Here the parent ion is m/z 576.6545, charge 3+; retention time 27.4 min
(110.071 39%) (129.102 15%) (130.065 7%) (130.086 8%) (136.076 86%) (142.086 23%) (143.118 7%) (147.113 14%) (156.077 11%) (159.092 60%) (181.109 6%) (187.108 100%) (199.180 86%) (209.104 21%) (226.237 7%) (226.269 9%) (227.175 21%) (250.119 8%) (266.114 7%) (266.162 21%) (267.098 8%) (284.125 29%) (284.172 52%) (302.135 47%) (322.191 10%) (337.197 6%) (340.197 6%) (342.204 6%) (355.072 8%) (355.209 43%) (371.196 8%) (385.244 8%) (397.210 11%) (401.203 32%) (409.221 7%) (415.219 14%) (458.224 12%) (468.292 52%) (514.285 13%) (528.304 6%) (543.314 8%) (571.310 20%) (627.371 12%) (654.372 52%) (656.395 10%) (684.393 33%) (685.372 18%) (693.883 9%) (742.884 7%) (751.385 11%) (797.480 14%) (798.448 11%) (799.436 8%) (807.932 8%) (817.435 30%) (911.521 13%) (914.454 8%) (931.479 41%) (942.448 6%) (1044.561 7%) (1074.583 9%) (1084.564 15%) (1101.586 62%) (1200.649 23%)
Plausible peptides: {"ILDK[+58.0055]VGINYWLAHK": "leaning"}
Observed mass: 1726.942 Da
Fragment assignments:
ion	m/z
H immonium	110.071
y1-H2O	129.102
y1-NH3	130.086
Y immonium	136.076
y1	147.113
W immonium	159.092
int AH-CO	181.109
a2	199.180
int AH	209.104
b2	227.175
y2-H2O	266.162
y2	284.172
int DK[+58.0055]	302.135
y3-H2O	337.197
b3	342.204
y3	355.209
int DK[+58.0055]V	401.203
y6++	409.221
int LDK[+58.0055]	415.219
int DK[+58.0055]VG	458.224
y4	468.292
int LDK[+58.0055]V	514.285
b4	528.304
b5	627.371
y5	654.372
a6	656.395
b6	684.393
y11-NH3++	685.372
y11++	693.883
y12-NH3++	742.884
b7	797.480
y13++	807.932
y6	817.435
b8	911.521
y7-NH3	914.454
y7	931.479
y8	1044.561
b9	1074.583
y9-NH3	1084.564
y9	1101.586
y10	1200.649

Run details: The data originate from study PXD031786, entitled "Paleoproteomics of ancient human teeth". Taxon: Homo sapiens. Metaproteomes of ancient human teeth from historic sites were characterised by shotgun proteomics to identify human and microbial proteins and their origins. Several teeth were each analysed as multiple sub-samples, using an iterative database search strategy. The proteins underwent trypsin digestion. Mass spectrometer: Orbitrap Exploris 480.